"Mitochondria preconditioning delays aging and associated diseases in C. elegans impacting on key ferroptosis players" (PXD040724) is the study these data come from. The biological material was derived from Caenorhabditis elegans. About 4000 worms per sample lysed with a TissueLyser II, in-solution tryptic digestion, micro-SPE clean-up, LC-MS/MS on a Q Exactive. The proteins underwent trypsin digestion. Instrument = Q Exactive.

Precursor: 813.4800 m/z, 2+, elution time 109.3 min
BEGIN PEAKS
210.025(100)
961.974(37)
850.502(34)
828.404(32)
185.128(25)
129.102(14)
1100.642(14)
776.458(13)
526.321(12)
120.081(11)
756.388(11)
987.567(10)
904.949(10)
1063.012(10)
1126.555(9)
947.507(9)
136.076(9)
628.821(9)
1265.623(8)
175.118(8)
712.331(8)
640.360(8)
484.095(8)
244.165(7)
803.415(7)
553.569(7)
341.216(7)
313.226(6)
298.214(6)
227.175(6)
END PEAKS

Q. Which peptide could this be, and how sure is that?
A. ALLEVIHPLPVEAPK (confidence 99%)

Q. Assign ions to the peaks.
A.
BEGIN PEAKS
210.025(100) ?
961.974(37) ?
850.502(34) y8
828.404(32) ?
185.128(25) b2
129.102(14) y1-H2O
1100.642(14) y10
776.458(13) b7
526.321(12) b5
120.081(11) ?
756.388(11) ?
987.567(10) y9
904.949(10) ?
1063.012(10) ?
1126.555(9) ?
947.507(9) ?
136.076(9) ?
628.821(9) ?
1265.623(8) ?
175.118(8) ?
712.331(8) ?
640.360(8) y6
484.095(8) ?
244.165(7) y2
803.415(7) ?
553.569(7) ?
341.216(7) ?
313.226(6) ?
298.214(6) b3
227.175(6) ?
END PEAKS

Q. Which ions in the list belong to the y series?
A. y2, y6, y8, y9 and y10.

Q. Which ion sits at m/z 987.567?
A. What appears at m/z 987.567 is y9, namely the last 9 residues (HPLPVEAPK), charge 1+.

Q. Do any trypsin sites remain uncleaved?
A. There are none.

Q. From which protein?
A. Twinfilin (twf-2, Q20173), residues 301 to 315.